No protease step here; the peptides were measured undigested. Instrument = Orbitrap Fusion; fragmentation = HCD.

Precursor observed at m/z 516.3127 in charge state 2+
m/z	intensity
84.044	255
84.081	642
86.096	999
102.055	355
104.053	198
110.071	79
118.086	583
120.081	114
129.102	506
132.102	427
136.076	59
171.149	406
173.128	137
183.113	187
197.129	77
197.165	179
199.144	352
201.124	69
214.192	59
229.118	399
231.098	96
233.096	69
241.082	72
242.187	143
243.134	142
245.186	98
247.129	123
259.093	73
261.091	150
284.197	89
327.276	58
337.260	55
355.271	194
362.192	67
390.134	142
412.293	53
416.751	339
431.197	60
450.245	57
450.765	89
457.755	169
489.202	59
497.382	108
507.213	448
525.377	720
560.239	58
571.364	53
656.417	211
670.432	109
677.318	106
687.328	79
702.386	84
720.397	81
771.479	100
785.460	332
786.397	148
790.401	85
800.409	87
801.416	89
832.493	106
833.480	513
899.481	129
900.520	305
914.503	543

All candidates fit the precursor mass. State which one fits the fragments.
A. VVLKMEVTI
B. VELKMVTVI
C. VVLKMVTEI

C; VVLKMVTEI.

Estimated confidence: 99%
What each peak is: imm E-H2O (84.044); imm K-NH3 (84.081); imm L/I (86.096); imm E (102.055); imm M (104.053); y1+ (132.102); a2+ (171.149); b2+ (199.144); y2-H2O+ (243.134); y3+ (362.192); b8++ (450.765); b5+ (571.364); b6+ (670.432); y6-H2O+ (702.386); y6+ (720.397); b7+ (771.479); y7+ (833.480); b8+ (900.520)